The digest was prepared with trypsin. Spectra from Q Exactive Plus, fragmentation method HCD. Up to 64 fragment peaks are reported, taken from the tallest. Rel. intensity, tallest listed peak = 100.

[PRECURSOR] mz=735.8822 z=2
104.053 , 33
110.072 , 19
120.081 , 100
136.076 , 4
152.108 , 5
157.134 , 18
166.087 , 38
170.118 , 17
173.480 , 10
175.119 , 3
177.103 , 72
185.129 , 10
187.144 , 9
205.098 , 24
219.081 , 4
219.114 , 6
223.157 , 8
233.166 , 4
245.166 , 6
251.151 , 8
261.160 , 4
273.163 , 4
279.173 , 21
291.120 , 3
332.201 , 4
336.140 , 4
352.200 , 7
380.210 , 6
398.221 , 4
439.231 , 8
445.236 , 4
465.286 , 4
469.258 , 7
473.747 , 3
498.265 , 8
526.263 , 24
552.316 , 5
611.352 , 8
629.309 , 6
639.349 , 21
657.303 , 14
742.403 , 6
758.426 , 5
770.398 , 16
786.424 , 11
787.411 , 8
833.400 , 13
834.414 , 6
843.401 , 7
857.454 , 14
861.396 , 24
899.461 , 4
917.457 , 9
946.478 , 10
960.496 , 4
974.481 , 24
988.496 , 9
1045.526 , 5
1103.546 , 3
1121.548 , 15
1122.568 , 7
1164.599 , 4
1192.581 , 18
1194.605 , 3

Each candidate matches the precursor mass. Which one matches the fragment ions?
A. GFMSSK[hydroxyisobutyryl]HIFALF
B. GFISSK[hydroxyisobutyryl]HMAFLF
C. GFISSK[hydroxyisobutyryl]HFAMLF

Answer: A

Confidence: 90%
Peak labels: immonium F 120.08, a2+ 177.10, y1+ 166.09, immonium M 104.05, internal SSK[hydroxyisobutyryl]H 526.26, b7+ 861.40, b8+ 974.48, b2+ 205.10, y2+ 279.17, immonium H 110.07, internal AL-CO 157.13, b10+ 1192.58, b9+ 1121.55, a7+ 833.40, internal AL 185.13, a8+ 946.48, internal HI 251.15, internal HI-CO 223.16, internal SK[hydroxyisobutyryl]H 439.23, internal HIFA 469.26, internal K[hydroxyisobutyryl]H 352.20, internal FA 219.11, internal SK[hydroxyisobutyryl]HI 552.32, b3+ 336.14, y2-H2O+ 261.16, y3-H2O+ 332.20, internal K[hydroxyisobutyryl]HI 465.29, internal HIF 398.22, a10+ 1164.60, internal MS 219.08, b9-H2O+ 1103.55